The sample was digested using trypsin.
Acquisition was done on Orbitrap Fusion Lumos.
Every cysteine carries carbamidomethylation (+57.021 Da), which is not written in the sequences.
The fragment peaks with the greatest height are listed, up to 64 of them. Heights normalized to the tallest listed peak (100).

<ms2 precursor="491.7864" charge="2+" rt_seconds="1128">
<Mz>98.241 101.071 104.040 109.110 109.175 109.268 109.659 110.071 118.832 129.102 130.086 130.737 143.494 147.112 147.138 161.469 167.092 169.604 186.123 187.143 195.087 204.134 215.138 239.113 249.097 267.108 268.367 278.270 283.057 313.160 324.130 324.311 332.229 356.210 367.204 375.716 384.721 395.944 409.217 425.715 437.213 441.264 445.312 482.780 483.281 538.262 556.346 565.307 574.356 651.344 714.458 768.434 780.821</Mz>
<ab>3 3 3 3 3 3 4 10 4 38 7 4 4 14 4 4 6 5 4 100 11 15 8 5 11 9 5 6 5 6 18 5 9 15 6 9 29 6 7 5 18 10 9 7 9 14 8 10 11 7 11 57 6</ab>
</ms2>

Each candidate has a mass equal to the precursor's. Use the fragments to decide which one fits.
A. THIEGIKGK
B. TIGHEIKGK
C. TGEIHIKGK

Option B. How many b and y ions match? 8 for A, 13 for B and 7 for C.

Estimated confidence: very high
Fragment ions:
  147.11 y1
  204.13 y2
  332.23 y3
  445.31 y4
  574.36 y5
  356.21 y6++
  768.43 y7
  384.72 y7++
  441.26 y8++
  215.14 b2
  409.22 b4
  538.26 b5
  651.34 b6
  129.10 y1-H2O
  130.09 y1-NH3
  186.12 y2-H2O
  556.35 y5-H2O
  375.72 y7-H2O++
  187.14 a2
  482.78 parent-H2O++
  167.09 int(GH-CO)
  195.09 int(GH)
  239.11 int(HE-CO)
  249.10 int(HE-H2O)
  267.11 int(HE)
  324.13 int(GHE)
  437.21 int(IGHE)
  110.07 imm H